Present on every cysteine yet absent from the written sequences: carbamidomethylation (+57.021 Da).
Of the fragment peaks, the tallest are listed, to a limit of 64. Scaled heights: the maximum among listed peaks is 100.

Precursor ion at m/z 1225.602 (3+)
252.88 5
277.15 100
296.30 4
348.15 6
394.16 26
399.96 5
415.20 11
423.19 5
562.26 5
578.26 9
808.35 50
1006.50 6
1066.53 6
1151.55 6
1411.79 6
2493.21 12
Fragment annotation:
277.15 b2
348.15 internal PSY
394.16 y3
415.20 internal PIGM[Oxidation]
578.26 internal PIGM[Oxidation]Y
808.35 y7
Top candidate: IYVPSYFFNNLSVVDGKHDNIMTVIPIGM[Oxidation]YPD
Posterior probability: 60%
Could also be: something unlisted, 40%
Precursor neutral mass: 3673.784 Da

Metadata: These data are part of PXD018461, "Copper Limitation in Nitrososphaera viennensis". The origin of the sample is Nitrososphaera viennensis EN76. The sample: strain: EN76; material: cells; treatment: copper limitation (TETA chelator); time: 13 days; extract: TRIzol protein extract. Enzyme: trypsin. Mass spectrometer: Q Exactive Plus. Peaks come from MaxQuant's processed lists, in which most multiply charged fragments are given as 1+.